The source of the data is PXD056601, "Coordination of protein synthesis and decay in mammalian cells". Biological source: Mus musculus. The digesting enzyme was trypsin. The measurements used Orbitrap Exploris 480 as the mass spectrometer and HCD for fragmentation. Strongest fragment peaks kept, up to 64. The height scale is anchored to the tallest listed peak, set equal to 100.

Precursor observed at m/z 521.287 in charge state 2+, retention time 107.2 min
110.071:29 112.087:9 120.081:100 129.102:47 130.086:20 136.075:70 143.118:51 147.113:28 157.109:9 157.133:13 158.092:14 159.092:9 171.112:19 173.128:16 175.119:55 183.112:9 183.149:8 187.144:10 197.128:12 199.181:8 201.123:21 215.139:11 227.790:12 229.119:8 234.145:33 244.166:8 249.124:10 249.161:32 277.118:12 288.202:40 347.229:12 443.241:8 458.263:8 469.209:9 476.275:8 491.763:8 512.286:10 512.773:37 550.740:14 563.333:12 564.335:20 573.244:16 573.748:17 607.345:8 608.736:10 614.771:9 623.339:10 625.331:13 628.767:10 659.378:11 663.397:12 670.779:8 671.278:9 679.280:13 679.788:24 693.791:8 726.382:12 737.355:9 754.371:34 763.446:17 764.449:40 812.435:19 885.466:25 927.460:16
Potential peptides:
1. EPLEREIR: 0.90
Chemical formula: C44H76N14O15; Intensity explained: 20%; Cleavages seen: 3 of 7; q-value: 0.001; Protein match: Mediator of DNA damage checkpoint protein 1 (Mdc1, Q5PSV9); Observed mass: 1040.559 Da; Order not shown by the fragments: E1-R5
Annotation:
  112.09 imm. R-17
  157.11 y1-18
  158.09 y1-17
  175.12 y1
  288.20 y2
  512.29 precursor-18^2
  512.77 precursor-17^2
  625.33 b5
  726.38 a6
  737.36 b6-17
  754.37 b6